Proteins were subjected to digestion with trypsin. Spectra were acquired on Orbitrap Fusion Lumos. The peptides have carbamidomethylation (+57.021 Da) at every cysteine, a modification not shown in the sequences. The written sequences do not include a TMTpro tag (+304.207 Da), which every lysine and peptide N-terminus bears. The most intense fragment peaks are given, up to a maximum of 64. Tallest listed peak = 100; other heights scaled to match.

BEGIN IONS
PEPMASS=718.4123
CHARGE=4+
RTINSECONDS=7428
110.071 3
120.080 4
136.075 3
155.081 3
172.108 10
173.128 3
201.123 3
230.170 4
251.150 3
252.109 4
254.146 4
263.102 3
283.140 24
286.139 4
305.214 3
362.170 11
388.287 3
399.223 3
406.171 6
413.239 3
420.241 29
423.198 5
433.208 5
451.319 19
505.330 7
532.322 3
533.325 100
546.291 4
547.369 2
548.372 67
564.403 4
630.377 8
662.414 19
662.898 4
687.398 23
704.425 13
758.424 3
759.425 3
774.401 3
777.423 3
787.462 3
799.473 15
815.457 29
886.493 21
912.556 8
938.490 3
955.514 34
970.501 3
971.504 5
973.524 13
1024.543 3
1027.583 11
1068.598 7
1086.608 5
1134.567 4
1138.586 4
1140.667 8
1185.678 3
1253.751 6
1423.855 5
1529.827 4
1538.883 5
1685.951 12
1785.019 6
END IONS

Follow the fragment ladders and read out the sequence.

The neutral mass is 2869.620 Da for the 4+ precursor at m/z 718.4123.

Start at 19.018 (water plus a proton) and follow the y series from the C-terminus:
y1 451.319: +432.301 = K(+304.21)
y2 548.372: +97.053 = P
y3 662.414: +114.042 = N
y4 799.473: +137.059 = H
y5 912.556: +113.083 = L/I
y6 1027.583: +115.027 = D
y7 1140.667: +113.084 = L/I
y8 1253.751: +113.084 = L/I
y10 1423.855: +170.104 = tentatively A + V, or G + L/I, order unknown
y11 1538.883: +115.028 = D
y12 1685.951: +147.068 = F
y13 1785.019: +99.068 = V
MH+ exceeds the last y ion by 1085.61, corresponding to unidentified residues

b series, read from the N-terminus, beginning at a proton (1.007):
b1 420.241: +419.234 = D with the terminal +304.21
b2 533.325: +113.084 = L/I
b3 630.377: +97.052 = P
b4 687.398: +57.021 = G
b5 815.457: +128.059 = Q
b6 886.493: +71.036 = A
b7 973.524: +87.031 = S
b8 1086.608: +113.084 = L/I
b9 1185.678: +99.070 = V

These singly charged ions give only part of the sequence: DLPGQASLVFD<170.104>LLDLHNPK. L = Leu or Ile.

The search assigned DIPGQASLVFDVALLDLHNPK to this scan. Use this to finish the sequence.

Gap 170.104 -> VA (170.106)
Calculated mass 2869.620 Da; observed 2869.620 Da.

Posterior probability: 99%
Fragment ions: [(110.07, "H immonium"), (120.08, "F immonium"), (155.08, "int. PG"), (173.13, "int. SL-CO"), (201.12, "int. SL"), (251.15, "int. LH"), (252.11, "int. HN"), (263.10, "int. FD"), (283.14, "int. PGQ"), (286.14, "int. DVA"), (305.21, "cleaved tag"), (362.17, "int. VFD"), (399.22, "int. DVAL"), (413.24, "int. ALLD"), (420.24, "b1"), (433.21, "int. FDVA"), (451.32, "y1"), (505.33, "a2"), (533.33, "b2"), (548.37, "y2"), (630.38, "b3"), (662.41, "y3"), (662.90, "y9++"), (687.40, "b4"), (787.46, "a5"), (799.47, "y4"), (815.46, "b5"), (886.49, "b6"), (912.56, "y5"), (955.51, "b7-H2O"), (973.52, "b7"), (1027.58, "y6"), (1068.60, "b8-H2O"), (1086.61, "b8"), (1140.67, "y7"), (1185.68, "b9"), (1253.75, "y8"), (1423.86, "y10"), (1529.83, "b12-NH3"), (1538.88, "y11"), (1685.95, "y12"), (1785.02, "y13")]